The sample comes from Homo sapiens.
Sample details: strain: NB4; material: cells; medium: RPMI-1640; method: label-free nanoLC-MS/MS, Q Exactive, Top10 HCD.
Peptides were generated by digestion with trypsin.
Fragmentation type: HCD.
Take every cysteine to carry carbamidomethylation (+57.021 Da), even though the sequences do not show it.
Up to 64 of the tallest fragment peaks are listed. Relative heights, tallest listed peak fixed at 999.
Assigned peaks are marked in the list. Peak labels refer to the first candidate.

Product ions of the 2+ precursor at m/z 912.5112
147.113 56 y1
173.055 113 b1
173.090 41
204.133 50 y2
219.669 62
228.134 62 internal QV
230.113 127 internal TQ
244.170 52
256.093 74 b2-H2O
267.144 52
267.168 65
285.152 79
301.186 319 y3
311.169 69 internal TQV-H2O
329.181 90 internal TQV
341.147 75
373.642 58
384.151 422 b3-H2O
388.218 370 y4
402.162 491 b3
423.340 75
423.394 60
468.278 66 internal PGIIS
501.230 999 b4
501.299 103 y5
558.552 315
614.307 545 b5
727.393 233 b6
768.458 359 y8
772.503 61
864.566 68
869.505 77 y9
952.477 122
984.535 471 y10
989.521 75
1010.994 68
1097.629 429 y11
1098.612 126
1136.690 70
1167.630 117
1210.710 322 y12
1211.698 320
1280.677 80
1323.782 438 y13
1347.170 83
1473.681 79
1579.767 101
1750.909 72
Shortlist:
* (carb)-ETQVILLDTPGIISPGK (99%)
Mods: carbamylation on the N-terminus
Formula: C81H138N20O27
Theoretical neutral mass: 1823.0040 Da
Error: +2.1 ppm
Matched intensity: 73%
Cleavages seen: 13 of 16
Organism: Homo sapiens
Observed mass: 1823.008 Da